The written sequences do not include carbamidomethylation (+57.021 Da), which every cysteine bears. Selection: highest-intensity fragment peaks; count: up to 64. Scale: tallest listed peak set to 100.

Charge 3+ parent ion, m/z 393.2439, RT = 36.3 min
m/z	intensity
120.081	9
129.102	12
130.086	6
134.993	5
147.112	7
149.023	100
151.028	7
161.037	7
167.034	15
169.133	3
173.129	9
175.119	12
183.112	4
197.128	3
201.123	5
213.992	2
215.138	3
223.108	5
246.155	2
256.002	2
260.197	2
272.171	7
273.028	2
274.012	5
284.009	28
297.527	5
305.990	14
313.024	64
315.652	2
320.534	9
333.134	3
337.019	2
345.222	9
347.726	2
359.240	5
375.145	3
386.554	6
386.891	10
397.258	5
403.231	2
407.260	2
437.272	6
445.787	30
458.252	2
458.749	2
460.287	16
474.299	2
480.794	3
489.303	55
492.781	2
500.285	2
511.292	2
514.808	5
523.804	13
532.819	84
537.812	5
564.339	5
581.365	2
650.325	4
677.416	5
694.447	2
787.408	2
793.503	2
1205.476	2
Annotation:
175.119: y1
581.365: y4
694.447: y5
347.726: y5 2+
397.258: y6 2+
445.787: y7 2+
297.527: y7 3+
489.303: y8 2+
532.819: y9 2+
201.123: b2
564.339: y4-NH3
677.416: y5-NH3
437.272: y7-NH3 2+
480.794: y8-NH3 2+
183.112: b2-H2O
173.129: a2
Top hit: LSSPVLHRLR [confident]
Modified residues: none; Matched intensity: 36%; Source protein: Drebrin (DBN1, Q16643); Measured neutral mass: 1176.710 Da

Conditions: The sample derives from Homo sapiens. Proteins were cut into peptides with trypsin. The spectra were recorded with HCD fragmentation.